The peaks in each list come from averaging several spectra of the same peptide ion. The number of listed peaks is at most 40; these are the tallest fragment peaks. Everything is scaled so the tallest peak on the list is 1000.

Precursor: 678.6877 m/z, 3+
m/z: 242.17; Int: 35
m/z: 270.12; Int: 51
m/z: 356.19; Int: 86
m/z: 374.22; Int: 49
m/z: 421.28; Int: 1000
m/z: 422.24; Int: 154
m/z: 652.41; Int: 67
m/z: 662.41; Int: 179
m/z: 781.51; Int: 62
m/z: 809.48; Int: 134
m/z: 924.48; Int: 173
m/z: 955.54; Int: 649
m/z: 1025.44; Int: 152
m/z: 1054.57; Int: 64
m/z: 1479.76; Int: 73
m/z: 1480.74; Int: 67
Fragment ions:
mz,ion
662.41,y6
809.48,y7
924.48,y8
1479.76,y13
652.41,b7
270.12,a3
1480.74,y13 13C
Matches:
- VTPVGTPVTEEDFL[Label:13C(6)]QPGNK [very likely]
Chemical formula: C84[13C]6H142N22O31 | Share of listed intensity explained: 25% | Bonds covered: 5 of 18 | From protein: Fructose-1,6-bisphosphatase class 1 (fbp, P0A993) | Location: 134-152 | Organism: Escherichia coli

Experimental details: The biological material was derived from Escherichia coli. Method used for fragmentation: HCD. Fragment m/z values are accurate only to about 0.5.